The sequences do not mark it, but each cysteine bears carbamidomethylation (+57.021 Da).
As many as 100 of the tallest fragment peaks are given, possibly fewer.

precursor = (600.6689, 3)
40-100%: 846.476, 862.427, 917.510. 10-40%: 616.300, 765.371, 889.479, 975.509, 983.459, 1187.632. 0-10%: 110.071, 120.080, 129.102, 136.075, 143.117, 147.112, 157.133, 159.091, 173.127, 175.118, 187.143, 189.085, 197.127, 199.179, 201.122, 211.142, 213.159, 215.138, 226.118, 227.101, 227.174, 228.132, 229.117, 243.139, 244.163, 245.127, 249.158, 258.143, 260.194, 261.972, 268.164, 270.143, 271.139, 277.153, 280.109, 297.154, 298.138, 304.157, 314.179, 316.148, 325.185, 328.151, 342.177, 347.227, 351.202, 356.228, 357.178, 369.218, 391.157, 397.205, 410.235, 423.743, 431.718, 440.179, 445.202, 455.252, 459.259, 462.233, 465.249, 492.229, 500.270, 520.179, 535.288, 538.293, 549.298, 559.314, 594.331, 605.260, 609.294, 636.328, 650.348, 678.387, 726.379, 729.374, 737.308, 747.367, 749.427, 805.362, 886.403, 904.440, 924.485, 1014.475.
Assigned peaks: 120.08 [Imm-F], 173.13 [int. TV-CO], 175.12 [y1], 189.09 [a2], 201.12 [int. TV], 213.16 [int. VL], 228.13 [int. LGG], 229.12 [int. EV], 268.16 [int. VAP], 271.14 [int. GGGV], 298.14 [b3-H2O], 316.15 [b3], 325.19 [int. GVAP], 397.21 [int. PAEV], 423.74 [y7++], 459.26 [y8++], 500.27 [b5], 594.33 [y12++], 678.39 [y5], 749.43 [y6], 846.48 [y7], 917.51 [y8], 1187.63 [y12]
Leading candidate: DTVLALGGGVAPAEVFKR
Estimated confidence: strong
Modifications: none
Molecular formula: C81H134N22O24
Theoretical neutral mass: 1798.9941 Da
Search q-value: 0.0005
Source protein: oligopeptidase A (PPAR00522_LOCUS4570, A0A7S0UST3)
Observed mass: 1798.985 Da

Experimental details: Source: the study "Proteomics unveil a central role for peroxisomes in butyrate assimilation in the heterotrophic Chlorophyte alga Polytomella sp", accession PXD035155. The sample was prepared from Polytomella sp. SAG 198.80. Sample conditions: strain: SAG 198.80; material: cells; medium: HAP medium with acetate (1 gC/L); time: exponential growth phase. The proteins were cleaved with trypsin. Instrument of acquisition: Q Exactive HF.